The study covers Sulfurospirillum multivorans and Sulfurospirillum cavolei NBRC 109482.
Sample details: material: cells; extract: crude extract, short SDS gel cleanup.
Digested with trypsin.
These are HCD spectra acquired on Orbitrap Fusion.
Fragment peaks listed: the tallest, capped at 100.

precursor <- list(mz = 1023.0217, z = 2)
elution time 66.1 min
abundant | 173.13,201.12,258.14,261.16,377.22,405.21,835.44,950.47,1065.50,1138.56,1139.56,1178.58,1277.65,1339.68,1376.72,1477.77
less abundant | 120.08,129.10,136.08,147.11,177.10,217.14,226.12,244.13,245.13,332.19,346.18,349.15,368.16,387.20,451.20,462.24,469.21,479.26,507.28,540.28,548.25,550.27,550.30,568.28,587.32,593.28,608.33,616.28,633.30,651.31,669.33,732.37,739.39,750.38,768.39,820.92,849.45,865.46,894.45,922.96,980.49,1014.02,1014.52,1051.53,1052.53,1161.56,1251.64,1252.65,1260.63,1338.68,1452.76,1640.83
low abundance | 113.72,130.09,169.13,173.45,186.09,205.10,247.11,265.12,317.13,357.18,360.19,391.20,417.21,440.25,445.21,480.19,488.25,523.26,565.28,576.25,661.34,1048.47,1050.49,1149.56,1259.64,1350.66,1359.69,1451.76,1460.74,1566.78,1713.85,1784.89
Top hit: SLGFYTVVIDDREAFANK, probability 0.70 or SLGFYTVVLDDREAFANK, probability 0.30
Precursor neutral mass: 2044.029 Da
Marked peaks (best match):
120.08 imm F
129.10 y1-18
130.09 y1-17
136.08 imm Y
147.11 y1
173.13 a2
177.10 GF-28 internal
186.09 AN internal
201.12 b2
205.10 GF internal
244.13 y2-17
247.11 YT-18 internal
258.14 b3
261.16 y2
265.12 YT internal
332.19 y3
368.16 GFY internal
377.22 a4
387.20 b4-18
405.21 b4
462.24 y4-17
469.21 GFYT internal
479.26 y4
540.28 a5
550.27 b5-18
550.30 y5
568.28 b5
651.31 b6-18
661.34 y6-18
669.33 b6
739.39 y13(2+)
750.38 b7-18
768.39 b7
820.92 y14(2+)
835.44 y7
849.45 b8-18
894.45 y15(2+)
922.96 y16(2+)
950.47 y8
1014.02 p-18(2+)
1014.52 p-17(2+)
1048.47 y9-17
1065.50 y9
1161.56 y10-17
1178.58 y10
1259.64 y11-18
1260.63 y11-17
1277.65 y11
1359.69 y12-17
1376.72 y12
1460.74 y13-17
1477.77 y13
1566.78 b14
1640.83 y14
1713.85 b15
1784.89 b16
Likely interfering peptide: LMANYISISADGTVTGTTTK [z=2] - b2 245.13, y5 507.28, b5 593.28, y6 608.33, y9 865.46, y10 980.49, y11 1051.53, y12 1138.56, y13 1251.64, y14 1338.68, y15 1451.76